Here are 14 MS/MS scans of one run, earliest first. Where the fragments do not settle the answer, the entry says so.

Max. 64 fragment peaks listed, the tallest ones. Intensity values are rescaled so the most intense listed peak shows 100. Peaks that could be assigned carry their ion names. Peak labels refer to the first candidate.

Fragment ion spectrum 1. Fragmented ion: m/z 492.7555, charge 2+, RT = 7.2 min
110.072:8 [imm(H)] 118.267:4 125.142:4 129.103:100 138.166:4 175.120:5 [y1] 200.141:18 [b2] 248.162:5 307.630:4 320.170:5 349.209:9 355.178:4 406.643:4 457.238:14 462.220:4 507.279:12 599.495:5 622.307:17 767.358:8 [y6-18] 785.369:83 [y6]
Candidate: KAIDHNMR (prob. 0.70); something unlisted (prob. 0.30)

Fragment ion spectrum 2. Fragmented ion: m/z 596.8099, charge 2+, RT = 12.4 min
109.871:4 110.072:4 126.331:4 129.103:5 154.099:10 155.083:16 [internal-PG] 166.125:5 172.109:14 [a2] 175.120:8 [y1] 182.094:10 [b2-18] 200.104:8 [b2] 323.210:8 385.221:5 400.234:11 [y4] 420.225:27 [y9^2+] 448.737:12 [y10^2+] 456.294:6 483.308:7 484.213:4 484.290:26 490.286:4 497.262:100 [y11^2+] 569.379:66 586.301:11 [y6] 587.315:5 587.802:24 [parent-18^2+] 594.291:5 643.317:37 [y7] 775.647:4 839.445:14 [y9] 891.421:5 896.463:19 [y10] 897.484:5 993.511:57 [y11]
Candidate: QAPGPVGGEGPAR (prob. 0.99)
Monoisotopic mass: 1191.5996 Da | Stretches of unproven order: Q1-A2, P5-V6, G8-E9, G10-A12

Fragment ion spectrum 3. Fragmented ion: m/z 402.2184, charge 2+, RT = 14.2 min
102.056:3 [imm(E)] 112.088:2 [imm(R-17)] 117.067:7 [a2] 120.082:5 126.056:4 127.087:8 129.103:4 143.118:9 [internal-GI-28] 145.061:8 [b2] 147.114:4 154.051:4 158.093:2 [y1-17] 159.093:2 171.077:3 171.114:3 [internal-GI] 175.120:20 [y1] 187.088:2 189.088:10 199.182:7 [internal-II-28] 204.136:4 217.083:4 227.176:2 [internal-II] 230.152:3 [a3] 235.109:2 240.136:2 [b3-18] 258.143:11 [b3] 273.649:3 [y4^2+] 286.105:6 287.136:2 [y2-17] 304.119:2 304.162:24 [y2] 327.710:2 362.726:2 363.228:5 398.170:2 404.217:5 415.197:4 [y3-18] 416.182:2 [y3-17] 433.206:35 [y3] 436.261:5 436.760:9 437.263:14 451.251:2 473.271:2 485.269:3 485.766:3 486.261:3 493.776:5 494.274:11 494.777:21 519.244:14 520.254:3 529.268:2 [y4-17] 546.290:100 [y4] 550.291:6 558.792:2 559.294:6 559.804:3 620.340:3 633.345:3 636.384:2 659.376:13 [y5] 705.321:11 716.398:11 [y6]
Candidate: SGIIEER (prob. 0.99)
Monoisotopic mass: 802.4185 Da | Stretches of unproven order: none

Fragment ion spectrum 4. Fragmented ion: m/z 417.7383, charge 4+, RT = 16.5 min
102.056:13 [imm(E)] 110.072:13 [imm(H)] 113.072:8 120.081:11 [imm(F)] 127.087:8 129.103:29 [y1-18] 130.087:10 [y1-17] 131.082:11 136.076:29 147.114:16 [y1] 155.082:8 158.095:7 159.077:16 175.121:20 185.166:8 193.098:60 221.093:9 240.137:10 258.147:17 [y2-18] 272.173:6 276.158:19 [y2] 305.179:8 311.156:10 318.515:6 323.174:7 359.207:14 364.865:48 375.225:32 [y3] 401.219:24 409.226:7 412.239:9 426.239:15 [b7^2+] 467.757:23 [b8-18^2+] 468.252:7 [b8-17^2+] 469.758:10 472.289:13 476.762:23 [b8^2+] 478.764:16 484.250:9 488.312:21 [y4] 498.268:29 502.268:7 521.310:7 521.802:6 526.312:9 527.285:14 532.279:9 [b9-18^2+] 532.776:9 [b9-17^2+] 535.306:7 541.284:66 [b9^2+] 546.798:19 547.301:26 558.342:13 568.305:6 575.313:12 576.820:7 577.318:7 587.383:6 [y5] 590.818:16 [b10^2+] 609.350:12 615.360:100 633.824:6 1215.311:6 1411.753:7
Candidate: KGHRQPFTEVIVEK (prob. 0.99)
Monoisotopic mass: 1666.9155 Da | Stretches of unproven order: K1-F7

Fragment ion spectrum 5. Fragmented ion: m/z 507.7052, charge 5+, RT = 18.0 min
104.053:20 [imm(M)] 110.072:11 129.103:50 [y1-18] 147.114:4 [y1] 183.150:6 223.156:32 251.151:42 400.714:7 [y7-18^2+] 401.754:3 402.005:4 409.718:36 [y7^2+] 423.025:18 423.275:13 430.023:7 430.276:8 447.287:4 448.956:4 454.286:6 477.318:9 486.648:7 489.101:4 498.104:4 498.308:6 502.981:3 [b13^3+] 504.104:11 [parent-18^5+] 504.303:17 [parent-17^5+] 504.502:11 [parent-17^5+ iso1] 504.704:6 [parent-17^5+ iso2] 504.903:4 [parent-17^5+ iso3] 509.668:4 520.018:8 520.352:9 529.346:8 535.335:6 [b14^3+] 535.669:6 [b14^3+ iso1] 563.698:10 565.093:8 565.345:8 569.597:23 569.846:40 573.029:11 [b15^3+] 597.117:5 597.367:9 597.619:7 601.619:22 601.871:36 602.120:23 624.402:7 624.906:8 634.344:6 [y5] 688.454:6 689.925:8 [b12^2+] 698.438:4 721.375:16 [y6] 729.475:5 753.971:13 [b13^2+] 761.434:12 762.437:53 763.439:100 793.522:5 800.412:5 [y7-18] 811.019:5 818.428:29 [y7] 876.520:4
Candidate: MKIRPLGERVVVKPLPSEEKTK (prob. 0.90)
Monoisotopic mass: 2533.4778 Da | Stretches of unproven order: M1-V12, E18-T21

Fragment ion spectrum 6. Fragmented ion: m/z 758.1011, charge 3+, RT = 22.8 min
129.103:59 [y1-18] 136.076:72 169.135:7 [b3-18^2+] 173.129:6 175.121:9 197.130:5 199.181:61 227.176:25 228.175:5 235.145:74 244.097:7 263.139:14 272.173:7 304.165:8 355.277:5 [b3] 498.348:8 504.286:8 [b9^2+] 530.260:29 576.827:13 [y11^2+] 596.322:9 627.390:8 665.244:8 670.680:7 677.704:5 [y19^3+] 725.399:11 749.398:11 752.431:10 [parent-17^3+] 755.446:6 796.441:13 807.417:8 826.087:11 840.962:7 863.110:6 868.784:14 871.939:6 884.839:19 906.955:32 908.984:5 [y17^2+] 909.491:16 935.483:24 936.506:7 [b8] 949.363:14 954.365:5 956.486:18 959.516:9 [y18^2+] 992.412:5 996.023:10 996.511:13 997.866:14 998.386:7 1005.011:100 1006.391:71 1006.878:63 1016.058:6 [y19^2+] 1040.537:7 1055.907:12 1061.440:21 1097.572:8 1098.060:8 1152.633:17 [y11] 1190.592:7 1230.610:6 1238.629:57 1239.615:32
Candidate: KLITHEVDALPVVRPVEGGDK (prob. 0.90)
Monoisotopic mass: 2271.2587 Da | Stretches of unproven order: K1-L2, H5-D8, P11-K21

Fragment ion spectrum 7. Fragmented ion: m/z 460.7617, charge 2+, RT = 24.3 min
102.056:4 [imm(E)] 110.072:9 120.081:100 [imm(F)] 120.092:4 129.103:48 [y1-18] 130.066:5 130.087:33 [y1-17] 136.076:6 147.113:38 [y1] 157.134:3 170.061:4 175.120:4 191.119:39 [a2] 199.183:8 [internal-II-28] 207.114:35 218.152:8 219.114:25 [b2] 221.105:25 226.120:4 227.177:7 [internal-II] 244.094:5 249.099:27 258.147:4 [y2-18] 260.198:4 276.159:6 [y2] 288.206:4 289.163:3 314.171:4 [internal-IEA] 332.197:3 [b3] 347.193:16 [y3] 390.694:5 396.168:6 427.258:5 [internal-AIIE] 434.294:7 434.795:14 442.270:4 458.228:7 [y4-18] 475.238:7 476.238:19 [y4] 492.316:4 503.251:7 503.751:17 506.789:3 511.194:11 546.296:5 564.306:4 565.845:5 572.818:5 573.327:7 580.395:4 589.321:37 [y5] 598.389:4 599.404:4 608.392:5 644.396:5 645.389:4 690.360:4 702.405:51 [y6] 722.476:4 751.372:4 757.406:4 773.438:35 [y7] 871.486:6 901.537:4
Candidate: FAIIEAEK (prob. 0.99)
Monoisotopic mass: 919.5015 Da | Stretches of unproven order: none

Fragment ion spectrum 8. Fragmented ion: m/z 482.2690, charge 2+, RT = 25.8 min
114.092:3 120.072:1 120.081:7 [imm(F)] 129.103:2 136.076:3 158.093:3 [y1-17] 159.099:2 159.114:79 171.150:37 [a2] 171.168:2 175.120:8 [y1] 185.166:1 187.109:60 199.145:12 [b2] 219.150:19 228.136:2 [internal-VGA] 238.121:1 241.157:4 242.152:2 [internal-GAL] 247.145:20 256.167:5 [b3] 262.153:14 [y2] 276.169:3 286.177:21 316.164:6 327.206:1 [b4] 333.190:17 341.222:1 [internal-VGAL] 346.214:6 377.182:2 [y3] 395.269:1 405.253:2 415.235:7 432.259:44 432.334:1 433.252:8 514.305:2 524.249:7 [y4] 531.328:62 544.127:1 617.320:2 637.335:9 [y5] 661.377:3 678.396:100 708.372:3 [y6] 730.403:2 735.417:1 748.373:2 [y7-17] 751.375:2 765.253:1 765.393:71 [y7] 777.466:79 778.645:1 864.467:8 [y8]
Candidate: VVGALFDSR (prob. 0.99)
Monoisotopic mass: 962.5185 Da | Stretches of unproven order: none

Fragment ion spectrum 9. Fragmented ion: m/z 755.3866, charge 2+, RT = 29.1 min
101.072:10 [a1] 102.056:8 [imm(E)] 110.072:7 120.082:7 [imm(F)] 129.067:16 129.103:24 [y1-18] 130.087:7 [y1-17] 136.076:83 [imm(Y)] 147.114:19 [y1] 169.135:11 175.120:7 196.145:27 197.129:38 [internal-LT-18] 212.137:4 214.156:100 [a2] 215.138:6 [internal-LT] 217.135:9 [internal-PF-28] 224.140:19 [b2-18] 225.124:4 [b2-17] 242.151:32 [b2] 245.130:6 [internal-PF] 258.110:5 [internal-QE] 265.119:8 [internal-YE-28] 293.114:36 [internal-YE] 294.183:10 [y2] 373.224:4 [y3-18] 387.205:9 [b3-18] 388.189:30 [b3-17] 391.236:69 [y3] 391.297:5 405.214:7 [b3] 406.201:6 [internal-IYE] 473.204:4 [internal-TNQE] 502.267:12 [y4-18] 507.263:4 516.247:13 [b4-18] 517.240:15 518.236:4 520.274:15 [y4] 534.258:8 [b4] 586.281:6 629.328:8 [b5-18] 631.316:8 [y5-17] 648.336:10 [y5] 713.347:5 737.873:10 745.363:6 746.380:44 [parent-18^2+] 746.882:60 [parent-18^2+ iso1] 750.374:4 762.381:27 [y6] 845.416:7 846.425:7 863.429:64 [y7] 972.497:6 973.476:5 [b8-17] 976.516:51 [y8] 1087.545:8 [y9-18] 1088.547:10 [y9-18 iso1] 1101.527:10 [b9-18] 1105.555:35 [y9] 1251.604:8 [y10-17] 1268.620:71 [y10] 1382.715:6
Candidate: QIYELTNQEPFK (prob. 0.99)
Monoisotopic mass: 1508.7511 Da | Stretches of unproven order: Q1-I2

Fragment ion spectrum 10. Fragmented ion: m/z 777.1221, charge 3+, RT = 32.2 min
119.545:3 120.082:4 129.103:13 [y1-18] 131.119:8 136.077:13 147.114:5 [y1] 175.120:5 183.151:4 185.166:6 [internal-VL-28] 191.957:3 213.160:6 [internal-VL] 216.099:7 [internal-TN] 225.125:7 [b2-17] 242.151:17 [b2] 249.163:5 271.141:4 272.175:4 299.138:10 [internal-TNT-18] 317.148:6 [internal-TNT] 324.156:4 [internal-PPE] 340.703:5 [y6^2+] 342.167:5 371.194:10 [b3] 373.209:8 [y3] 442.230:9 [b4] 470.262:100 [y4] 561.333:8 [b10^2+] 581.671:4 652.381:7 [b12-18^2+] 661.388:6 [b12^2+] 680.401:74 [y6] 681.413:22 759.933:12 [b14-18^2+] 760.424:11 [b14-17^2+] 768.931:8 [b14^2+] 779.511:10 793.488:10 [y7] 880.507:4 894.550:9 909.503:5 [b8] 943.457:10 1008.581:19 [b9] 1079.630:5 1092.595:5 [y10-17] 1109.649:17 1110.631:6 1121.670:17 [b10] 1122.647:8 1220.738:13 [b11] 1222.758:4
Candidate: LQEAPIKEVLVTNTIPIPPEK (prob. 0.99)
Monoisotopic mass: 2328.3304 Da | Stretches of unproven order: L1-Q2, P5-E8, N13-T14, P16-I17, P19-E20

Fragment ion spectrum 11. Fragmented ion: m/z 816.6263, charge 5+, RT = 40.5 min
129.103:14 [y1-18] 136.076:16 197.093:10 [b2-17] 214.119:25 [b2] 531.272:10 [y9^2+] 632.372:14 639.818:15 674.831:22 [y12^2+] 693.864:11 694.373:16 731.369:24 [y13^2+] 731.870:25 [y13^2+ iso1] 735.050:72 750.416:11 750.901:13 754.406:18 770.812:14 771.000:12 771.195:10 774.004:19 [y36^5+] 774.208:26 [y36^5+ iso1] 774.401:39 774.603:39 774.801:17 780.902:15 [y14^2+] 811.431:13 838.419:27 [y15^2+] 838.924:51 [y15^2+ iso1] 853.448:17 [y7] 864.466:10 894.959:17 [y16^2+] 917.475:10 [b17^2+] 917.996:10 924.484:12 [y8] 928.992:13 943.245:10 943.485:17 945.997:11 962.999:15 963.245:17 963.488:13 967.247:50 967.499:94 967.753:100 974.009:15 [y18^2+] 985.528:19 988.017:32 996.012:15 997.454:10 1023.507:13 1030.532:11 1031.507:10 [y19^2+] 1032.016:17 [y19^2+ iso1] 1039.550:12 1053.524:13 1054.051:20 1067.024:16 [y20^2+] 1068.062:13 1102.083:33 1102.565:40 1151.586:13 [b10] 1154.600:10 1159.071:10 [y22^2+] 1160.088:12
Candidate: VNPPLRTEEDVAALKEALADGTIDVIATDHAPHTLEEK (prob. 0.90)
Monoisotopic mass: 4078.0859 Da | Stretches of unproven order: V1-N2, P3-D10, V11-E16, G21-T22, A27-D29, P32-K38

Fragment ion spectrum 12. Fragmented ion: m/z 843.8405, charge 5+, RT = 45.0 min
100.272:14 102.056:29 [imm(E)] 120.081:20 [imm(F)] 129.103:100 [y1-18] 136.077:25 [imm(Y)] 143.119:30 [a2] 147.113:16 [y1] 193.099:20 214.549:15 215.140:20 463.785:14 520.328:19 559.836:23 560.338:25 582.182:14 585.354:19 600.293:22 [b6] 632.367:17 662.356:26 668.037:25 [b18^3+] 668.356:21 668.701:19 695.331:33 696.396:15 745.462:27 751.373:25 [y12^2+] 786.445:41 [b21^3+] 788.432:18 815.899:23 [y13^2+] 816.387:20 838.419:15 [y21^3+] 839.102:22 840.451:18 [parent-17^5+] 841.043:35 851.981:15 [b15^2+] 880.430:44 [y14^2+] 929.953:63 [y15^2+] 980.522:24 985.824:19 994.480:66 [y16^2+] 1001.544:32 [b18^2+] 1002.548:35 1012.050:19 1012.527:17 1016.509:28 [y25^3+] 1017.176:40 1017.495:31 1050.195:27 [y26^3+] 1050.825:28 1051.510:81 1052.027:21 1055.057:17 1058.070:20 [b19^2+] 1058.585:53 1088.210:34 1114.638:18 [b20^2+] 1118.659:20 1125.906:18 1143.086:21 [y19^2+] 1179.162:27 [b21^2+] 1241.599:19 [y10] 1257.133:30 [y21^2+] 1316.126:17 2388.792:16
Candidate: GIKEGDKLLLTYQDKPMAILEVEEIFTYDKQEMAQK (prob. 0.90)
Monoisotopic mass: 4214.1531 Da | Stretches of unproven order: G1-D6, K7-L10, Y12-K15, P16-M17, I25-F26, T27-Q35

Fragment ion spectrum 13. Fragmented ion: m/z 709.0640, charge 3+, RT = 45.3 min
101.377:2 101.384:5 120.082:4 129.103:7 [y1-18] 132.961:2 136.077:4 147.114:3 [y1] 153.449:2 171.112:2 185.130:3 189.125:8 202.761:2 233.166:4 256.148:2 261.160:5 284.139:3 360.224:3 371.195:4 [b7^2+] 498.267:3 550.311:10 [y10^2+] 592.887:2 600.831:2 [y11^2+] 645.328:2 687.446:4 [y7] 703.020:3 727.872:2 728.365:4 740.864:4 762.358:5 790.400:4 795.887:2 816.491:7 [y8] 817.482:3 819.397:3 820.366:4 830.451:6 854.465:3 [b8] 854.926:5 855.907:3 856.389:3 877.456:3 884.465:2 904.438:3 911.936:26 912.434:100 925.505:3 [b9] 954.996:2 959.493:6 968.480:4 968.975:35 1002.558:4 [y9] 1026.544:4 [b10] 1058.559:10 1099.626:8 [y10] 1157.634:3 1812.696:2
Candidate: MGMKPVPIATPWEGLISGLK (prob. 0.90)
Monoisotopic mass: 2124.1475 Da | Stretches of unproven order: M1-P7, G14-L19

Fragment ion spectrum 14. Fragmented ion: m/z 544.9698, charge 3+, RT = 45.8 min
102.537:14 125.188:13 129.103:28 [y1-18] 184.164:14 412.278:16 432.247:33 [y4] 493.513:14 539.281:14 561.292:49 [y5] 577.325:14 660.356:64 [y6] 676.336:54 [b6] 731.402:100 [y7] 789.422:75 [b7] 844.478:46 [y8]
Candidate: SKITDMLLAVEDIGK (prob. 0.90)
Monoisotopic mass: 1631.8804 Da | Stretches of unproven order: S1-M6, D12-K15

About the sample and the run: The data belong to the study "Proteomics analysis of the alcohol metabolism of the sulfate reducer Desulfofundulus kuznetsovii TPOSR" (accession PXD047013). The analysed material came from Desulfofundulus sp. TPOSR. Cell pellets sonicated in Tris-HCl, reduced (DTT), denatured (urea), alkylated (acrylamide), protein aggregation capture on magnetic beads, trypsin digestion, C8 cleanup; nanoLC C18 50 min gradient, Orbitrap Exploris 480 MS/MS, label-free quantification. Recorded for this sample: strain: TPOSR (DSM 110707); genome: GCF_011393055.1; material: cells; treatment: lactate (20 mM) as electron donor; time: mid-exponential phase. Proteins were subjected to digestion with trypsin. These are HCD spectra acquired on Orbitrap Exploris 480.